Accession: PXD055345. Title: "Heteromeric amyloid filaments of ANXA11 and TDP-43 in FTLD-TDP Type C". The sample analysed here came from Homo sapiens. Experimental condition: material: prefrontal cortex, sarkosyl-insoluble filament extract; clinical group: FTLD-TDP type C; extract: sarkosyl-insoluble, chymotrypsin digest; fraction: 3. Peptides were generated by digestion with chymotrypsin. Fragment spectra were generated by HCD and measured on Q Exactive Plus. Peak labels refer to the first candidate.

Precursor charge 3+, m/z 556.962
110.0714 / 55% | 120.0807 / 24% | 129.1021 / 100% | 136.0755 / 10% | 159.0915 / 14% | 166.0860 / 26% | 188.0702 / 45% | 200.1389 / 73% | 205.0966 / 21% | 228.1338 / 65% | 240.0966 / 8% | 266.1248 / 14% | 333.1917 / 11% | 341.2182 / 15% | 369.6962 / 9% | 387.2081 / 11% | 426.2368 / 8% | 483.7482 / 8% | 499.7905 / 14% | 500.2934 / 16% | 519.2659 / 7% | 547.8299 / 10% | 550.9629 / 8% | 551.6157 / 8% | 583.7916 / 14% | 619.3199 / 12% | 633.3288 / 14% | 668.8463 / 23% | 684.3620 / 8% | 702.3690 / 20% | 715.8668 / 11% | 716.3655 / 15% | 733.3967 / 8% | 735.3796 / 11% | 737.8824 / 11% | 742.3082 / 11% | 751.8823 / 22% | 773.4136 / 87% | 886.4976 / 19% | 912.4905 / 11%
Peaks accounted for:
205.0966  y1
333.1917  y2
702.3690  y12^2+
266.1248  b2
369.6962  b6^2+
426.2368  b7^2+
483.7482  b8^2+
519.2659  b9^2+
583.7916  b10^2+
633.3288  b11^2+
668.8463  b12^2+
387.2081  y3-17
550.9629  prec-18^3+
110.0714  immonium H
159.0915  immonium W
Call: HQEKSKLDAEVAKW, very strong
Molecular formula: C74H117N21O23
Monoisotopic mass: 1667.8631 Da
Backbone bonds with an ion: 9 of 13
From protein: Catenin alpha-2 (CTNNA2, P26232)
Position in protein: 691-704
Precursor neutral mass: 1667.864 Da
Order taken from the database: H1-Q2, E3-K6